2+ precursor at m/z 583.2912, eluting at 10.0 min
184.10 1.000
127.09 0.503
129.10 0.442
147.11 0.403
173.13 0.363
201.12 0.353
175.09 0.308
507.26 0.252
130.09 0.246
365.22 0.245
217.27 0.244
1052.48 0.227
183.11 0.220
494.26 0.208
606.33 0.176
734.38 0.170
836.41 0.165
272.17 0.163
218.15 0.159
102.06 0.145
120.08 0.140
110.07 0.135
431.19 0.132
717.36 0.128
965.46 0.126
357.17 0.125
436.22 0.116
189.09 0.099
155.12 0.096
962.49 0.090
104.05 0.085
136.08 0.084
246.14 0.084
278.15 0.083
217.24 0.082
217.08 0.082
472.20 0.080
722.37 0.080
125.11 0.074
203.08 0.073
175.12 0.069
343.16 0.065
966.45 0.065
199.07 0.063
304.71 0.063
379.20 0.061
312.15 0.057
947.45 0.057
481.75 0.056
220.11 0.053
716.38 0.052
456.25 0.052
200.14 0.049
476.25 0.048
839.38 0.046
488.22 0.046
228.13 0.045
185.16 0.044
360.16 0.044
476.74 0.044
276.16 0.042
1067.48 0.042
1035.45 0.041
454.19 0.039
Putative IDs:
1. LSENK(+100.02)EFAK (90%)
Calculated mass: 1164.5663 Da
Precursor error: +1.4 ppm
Explained intensity: 42%
Bonds covered: 8 of 8
Protein: Propionyl-CoA carboxylase alpha chain, mitochondrial (Pcca, Q91ZA3)
Residues: 142-150
Neutral mass: 1164.568 Da
Order taken from the database: none
Annotated peaks:
184.10 1.000 [n/a]
127.09 0.503 [n/a]
129.10 0.442 [y1-H2O]
147.11 0.403 [y1]
173.13 0.363 [a2]
201.12 0.353 [b2]
175.09 0.308 [n/a]
507.26 0.252 [n/a]
130.09 0.246 [y1-NH3]
365.22 0.245 [y3]
217.27 0.244 [n/a]
1052.48 0.227 [y8]
183.11 0.220 [b2-H2O]
494.26 0.208 [y4]
606.33 0.176 [n/a]
734.38 0.170 [n/a]
836.41 0.165 [y6]
272.17 0.163 [n/a]
218.15 0.159 [y2]
102.06 0.145 [E immonium]
120.08 0.140 [F immonium]
110.07 0.135 [n/a]
431.19 0.132 [n/a]
717.36 0.128 [n/a]
965.46 0.126 [y7]
357.17 0.125 [n/a]
436.22 0.116 [n/a]
189.09 0.099 [n/a]
155.12 0.096 [n/a]
962.49 0.090 [n/a]
104.05 0.085 [n/a]
136.08 0.084 [n/a]
246.14 0.084 [n/a]
278.15 0.083 [n/a]
217.24 0.082 [n/a]
217.08 0.082 [n/a]
472.20 0.080 [int ENK(+100.02)]
722.37 0.080 [y5]
125.11 0.074 [n/a]
203.08 0.073 [n/a]
175.12 0.069 [n/a]
343.16 0.065 [n/a]
966.45 0.065 [n/a]
199.07 0.063 [n/a]
304.71 0.063 [n/a]
379.20 0.061 [n/a]
312.15 0.057 [b3-H2O]
947.45 0.057 [y7-H2O]
481.75 0.056 [n/a]
220.11 0.053 [n/a]
716.38 0.052 [n/a]
456.25 0.052 [n/a]
200.14 0.049 [y2-H2O]
476.25 0.048 [y4-H2O]
839.38 0.046 [n/a]
488.22 0.046 [n/a]
228.13 0.045 [n/a]
185.16 0.044 [n/a]
360.16 0.044 [n/a]
476.74 0.044 [n/a]
276.16 0.042 [n/a]
1067.48 0.042 [n/a]
1035.45 0.041 [y8-NH3]
454.19 0.039 [int ENK(+100.02)-H2O]

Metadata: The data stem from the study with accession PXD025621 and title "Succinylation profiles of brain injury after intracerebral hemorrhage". Taxon: Mus musculus. Digested with trypsin. The mass spectrometer used was Q Exactive HF, with HCD as the fragmentation method.